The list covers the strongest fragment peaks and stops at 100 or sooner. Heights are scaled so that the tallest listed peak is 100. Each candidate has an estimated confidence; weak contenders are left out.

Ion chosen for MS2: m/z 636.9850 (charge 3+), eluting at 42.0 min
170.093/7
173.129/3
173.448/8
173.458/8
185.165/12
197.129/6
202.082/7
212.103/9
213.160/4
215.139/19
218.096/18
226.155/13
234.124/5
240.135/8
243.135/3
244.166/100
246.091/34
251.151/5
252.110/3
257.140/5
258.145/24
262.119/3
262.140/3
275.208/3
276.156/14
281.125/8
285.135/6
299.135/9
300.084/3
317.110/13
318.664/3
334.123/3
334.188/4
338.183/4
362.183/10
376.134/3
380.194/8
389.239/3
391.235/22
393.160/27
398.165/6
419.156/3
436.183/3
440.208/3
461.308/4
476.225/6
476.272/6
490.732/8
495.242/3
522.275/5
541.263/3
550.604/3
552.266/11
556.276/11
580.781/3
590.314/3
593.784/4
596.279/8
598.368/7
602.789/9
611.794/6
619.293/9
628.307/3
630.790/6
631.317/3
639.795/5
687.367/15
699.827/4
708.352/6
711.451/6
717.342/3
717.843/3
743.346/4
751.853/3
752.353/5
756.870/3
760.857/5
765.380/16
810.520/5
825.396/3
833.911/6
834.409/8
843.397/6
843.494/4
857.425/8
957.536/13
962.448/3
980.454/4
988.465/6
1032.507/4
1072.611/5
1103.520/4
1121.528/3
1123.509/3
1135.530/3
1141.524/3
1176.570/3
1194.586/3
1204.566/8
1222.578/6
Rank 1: ELHNLRDENTPNSIEK
Probability correct: 0.99
Elemental formula: C79H129N25O30
Precursor error: -0.3 ppm
Backbone bonds with an ion: 8 of 15
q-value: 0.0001
Neutral mass: 1907.933 Da
Assignments:
  276.16 y2 +EK
  389.24 y3 +I
  476.27 y4 +S
  590.31 y5 +N
  687.37 y6 +P
  765.38 y13++
  833.91 y14++ +H
  556.28 y14+++
  243.14 b2 +EL
  380.19 b3 +H
  1121.53 b9
  1222.58 b10 +T
  611.79 b10++
  717.34 b12++ +PN
  760.86 b13++ +S
  258.15 y2-H2O
  756.87 y13-NH3++
  825.40 y14-NH3++
  362.18 b3-H2O
  476.23 b4-H2O
  495.24 b8-H2O++
  1103.52 b9-H2O
  552.27 b9-H2O++
  1204.57 b10-H2O
  602.79 b10-H2O++
  751.85 b13-H2O++
  215.14 a2
  1194.59 a10
  281.13 int PNS-H2O
  299.14 int PNS
  541.26 int PNSIE
  717.84 b12++ isotope
  752.35 b13-H2O++ isotope
  834.41 y14++ isotope

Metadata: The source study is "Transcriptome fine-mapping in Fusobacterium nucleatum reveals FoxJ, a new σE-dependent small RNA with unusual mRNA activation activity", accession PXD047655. The sample was taken from Fusobacterium nucleatum subsp. nucleatum ATCC 23726. Experimental condition: strain: ATCC 23726; material: cells; genome: NZ_CP028109.1. Digestion of the proteins employed trypsin. Mass spectrometer: Orbitrap Fusion. Fragmentation method: HCD.